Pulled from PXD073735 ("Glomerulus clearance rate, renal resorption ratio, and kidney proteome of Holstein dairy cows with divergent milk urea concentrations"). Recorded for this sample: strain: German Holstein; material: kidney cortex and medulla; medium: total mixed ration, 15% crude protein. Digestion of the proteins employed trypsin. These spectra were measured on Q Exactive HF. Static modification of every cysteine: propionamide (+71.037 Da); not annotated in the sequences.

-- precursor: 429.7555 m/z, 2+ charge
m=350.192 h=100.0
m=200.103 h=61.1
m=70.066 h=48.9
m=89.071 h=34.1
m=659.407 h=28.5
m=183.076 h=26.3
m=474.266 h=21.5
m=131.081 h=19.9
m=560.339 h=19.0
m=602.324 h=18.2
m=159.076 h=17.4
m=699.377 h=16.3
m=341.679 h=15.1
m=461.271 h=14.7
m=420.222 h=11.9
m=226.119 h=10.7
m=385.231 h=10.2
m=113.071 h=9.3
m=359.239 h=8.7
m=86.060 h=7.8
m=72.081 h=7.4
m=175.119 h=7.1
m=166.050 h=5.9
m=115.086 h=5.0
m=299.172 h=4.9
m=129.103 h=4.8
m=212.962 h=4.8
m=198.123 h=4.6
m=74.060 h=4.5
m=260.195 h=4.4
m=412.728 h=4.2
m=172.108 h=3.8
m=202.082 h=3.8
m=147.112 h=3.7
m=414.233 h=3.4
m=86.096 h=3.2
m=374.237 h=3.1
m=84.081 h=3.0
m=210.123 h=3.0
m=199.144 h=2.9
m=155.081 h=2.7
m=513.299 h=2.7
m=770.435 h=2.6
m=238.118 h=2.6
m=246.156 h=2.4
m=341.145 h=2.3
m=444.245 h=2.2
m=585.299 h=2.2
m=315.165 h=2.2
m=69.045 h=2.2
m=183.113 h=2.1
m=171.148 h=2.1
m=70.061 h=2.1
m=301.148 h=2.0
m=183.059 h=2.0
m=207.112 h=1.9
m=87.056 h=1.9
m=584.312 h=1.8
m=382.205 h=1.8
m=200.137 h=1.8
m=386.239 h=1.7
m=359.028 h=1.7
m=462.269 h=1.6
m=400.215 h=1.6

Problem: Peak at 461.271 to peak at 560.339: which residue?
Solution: The difference is 99.068, which corresponds to valine (V), residue mass 99.068.

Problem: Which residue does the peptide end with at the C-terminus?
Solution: The residue is lysine (K).

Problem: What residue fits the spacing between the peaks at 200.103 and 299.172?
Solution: Observed 99.069, residue mass 99.068, matched to valine (V).

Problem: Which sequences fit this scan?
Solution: AQVVSNLK (99%)

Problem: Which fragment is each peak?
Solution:
imm V 72.081
imm K-NH3 84.081
imm L/I 86.096
imm N 87.056
y1-H2O+ 129.103
y1+ 147.112
a2+ 172.108
b2-NH3+ 183.076
b2+ 200.103
y2+ 260.195
b3+ 299.172
internal VSN 301.148
internal SNL 315.165
y3+ 374.237
y7-H2O++ 385.231
internal VVSN 400.215
internal QVVS 414.233
y4-NH3+ 444.245
y4+ 461.271
y5+ 560.339
y6+ 659.407
y7-NH3+ 770.435
Likely co-fragmented peptide: GTPQDLAR/2 at m/z 429.23, with b2+ 159.076, y1+ 175.119, y2+ 246.156, y3+ 359.239, y4+ 474.266, y5+ 602.324, y6+ 699.377